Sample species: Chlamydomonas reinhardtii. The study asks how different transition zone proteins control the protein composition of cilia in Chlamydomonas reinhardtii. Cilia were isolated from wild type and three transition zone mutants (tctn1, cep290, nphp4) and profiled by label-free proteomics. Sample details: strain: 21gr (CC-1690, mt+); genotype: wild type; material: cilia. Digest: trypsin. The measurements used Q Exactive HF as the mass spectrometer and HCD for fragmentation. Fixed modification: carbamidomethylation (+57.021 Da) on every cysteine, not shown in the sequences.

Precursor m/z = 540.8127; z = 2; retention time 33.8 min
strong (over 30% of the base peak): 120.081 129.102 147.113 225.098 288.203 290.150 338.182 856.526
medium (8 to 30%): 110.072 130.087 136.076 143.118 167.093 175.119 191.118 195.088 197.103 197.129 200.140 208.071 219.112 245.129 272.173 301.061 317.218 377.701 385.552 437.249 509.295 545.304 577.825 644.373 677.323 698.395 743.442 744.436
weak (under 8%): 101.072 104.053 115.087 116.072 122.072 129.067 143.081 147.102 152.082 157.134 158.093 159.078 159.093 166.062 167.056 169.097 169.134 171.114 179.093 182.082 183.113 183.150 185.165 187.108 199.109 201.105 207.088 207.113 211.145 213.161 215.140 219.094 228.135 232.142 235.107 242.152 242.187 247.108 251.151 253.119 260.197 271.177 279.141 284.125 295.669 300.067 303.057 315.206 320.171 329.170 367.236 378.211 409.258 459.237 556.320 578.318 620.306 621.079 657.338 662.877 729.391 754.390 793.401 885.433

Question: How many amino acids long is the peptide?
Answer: 10 residues.

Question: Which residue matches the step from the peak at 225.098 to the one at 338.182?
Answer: The match is leucine or isoleucine (L/I): gap 113.084, residue mass 113.084.

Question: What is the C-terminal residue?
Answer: Arginine (R)

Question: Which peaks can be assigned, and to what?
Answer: 175.119 y1 | 288.203 y2 | 545.304 y5 | 644.373 y6 | 743.442 y7 | 856.526 y8 | 225.098 b2 | 338.182 b3 | 437.249 b4 | 158.093 y1-17 | 271.177 y2-17 | 207.088 b2-18 | 320.171 b3-18 | 197.103 a2 | 409.258 a4 | 242.152 VAA internal | 110.072 imm H

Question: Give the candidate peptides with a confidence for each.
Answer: SHLVVAADLR (confidence 99%)

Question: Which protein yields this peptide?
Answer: Uncharacterized protein (CHLRE_03g169750v5, A8IEU5), residues 588 to 597.

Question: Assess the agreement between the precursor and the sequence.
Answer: Error +1.9 ppm vs. calculated m/z 540.8116.